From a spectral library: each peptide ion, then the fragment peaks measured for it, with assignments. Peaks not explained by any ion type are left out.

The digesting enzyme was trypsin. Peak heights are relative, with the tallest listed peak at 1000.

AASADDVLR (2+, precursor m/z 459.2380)
131.082 453 = internal AS-CO,
141.066 70 = internal AS-H2O,
143.082 612 = b2,
158.092 104 = y1-NH3,
159.077 244 = internal AS,
175.119 789 = y1,
212.103 172 = b3-H2O,
230.114 96 = b3,
271.175 189 = y2-NH3,
283.143 83 = b4-H2O,
288.202 166 = y2,
330.130 70 = internal DDV,
387.271 487 = y3,
389.129 73 = internal SADD,
450.726 92 = precursor-NH3^2,
502.298 533 = y4,
617.325 707 = y5,
688.362 431 = y6,
757.380 72 = y7-H2O,
775.394 1000 = y7,
846.426 109 = y8
Match confidence: confident, 99%

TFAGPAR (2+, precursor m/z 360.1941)
120.081 340 = imm(F),
141.102 34 = internal PA-CO,
158.093 102 = y1-NH3,
169.098 34 = internal PA,
175.119 476 = y1,
221.128 1000 = a2,
226.118 52 = internal AGP,
229.130 40 = y2-NH3,
249.123 125 = b2,
297.155 28 = internal AGPA,
326.182 110 = y3-NH3,
343.209 48 = y3,
373.187 37 = internal FAGP,
383.204 49 = y4-NH3,
400.230 249 = y4,
454.240 48 = y5-NH3,
471.267 812 = y5,
618.333 49 = y6
Match confidence: confident, 98%

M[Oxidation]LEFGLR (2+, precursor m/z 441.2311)
120.081 598 = imm(F),
157.109 48 = y1-H2O,
158.093 185 = y1-NH3,
175.119 681 = y1,
197.128 229 = b2-CH4SO,
233.132 961 = a2,
261.126 222 = b2,
271.177 89 = y2-NH3,
288.203 96 = y2,
326.170 143 = b3-CH4SO,
328.196 123 = y3-NH3,
334.139 49 = internal EFG,
345.224 415 = y3,
390.168 106 = b3,
409.232 136 = precursor-CH4SO^2,
432.719 55 = precursor-NH3^2,
475.266 96 = y4-NH3,
492.293 894 = y4,
603.325 224 = y5-H2O,
621.335 1000 = y5,
734.418 274 = y6
Match confidence: confident, 99%